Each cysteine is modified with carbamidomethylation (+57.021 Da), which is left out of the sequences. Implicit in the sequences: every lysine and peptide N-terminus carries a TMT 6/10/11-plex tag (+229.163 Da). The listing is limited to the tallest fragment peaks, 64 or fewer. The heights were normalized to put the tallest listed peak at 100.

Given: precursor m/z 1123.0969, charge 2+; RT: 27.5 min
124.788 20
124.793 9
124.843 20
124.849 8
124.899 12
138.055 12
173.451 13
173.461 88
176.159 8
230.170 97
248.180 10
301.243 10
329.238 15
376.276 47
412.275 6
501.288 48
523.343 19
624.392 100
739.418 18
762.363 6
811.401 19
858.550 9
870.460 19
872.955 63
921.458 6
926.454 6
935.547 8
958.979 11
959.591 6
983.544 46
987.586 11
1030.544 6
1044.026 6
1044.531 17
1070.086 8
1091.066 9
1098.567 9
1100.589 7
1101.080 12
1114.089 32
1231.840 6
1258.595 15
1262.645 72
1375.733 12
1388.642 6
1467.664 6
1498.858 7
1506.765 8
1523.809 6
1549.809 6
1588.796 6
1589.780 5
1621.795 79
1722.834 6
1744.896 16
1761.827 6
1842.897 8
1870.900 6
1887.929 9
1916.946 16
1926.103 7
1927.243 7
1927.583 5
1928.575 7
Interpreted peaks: y1 = 376.28, y2 = 523.34, y3 = 624.39, y4 = 739.42, y5 = 870.46, y6 = 983.54, y7 = 1098.57, y8 = 1258.60, y10 = 1744.90, y10^2+ = 872.96, y12 = 1916.95, y12^2+ = 958.98, b1 = 329.24, b3 = 501.29, b4 = 858.55, b5 = 987.59, b7 = 1262.65, b8 = 1375.73, b9 = 1506.77, b10 = 1621.80, b10^2+ = 811.40, b11 = 1722.83, y11-NH3 = 1842.90, y11-H2O^2+ = 921.46, b12-H2O^2+ = 926.45, a1 = 301.24, a5 = 959.59, p-H2O^2+ = 1114.09, int DKEC = 762.36, cleaved tag = 230.17
First choice: VGDKECDIMDTFK, 99%
Bond coverage: 11 of 12
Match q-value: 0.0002
Source protein: Dynein axonemal heavy chain 8 (DNAH8, Q96JB1)
Precursor neutral mass: 2244.179 Da
Order not fixed by the main ion series: G2-D3

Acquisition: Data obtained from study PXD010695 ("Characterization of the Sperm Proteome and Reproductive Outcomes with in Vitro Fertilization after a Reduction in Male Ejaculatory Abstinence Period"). The origin of the sample is Homo sapiens. Conditions of this sample: material: sperm from semen; clinical group: normal. The proteins had been digested by trypsin. Acquisition details: instrument Orbitrap Fusion, fragmentation HCD.